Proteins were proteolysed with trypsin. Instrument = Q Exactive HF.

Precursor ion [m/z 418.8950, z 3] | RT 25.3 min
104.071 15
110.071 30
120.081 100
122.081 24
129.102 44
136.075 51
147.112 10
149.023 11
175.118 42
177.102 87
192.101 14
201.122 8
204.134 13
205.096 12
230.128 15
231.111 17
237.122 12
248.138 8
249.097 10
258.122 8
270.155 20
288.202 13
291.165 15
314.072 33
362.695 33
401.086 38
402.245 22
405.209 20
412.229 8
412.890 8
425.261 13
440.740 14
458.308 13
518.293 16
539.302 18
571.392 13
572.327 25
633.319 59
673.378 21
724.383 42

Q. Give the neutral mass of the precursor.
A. 1253.663 Da; that is (m/z − 1.00728) times 3.

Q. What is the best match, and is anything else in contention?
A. QFVGVGGAHNLR
Est. probability: 0.99

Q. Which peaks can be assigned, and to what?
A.
120.081 F immonium
724.383 y7+
175.118 y1+
362.695 y7++
110.071 H immonium
402.245 y3+
270.155 y4++
539.302 y4+
440.740 y9++
288.202 y2+
412.229 y8++
248.138 a2+
412.890 precursor-H2O+++
258.122 b2-H2O+
Looks chimeric with: GFDINSGK (2+), giving y1+ 147.112, y2+ 204.134, b2+ 205.096, y3+ 291.165, y4+ 405.209, y5+ 518.293, y6+ 633.319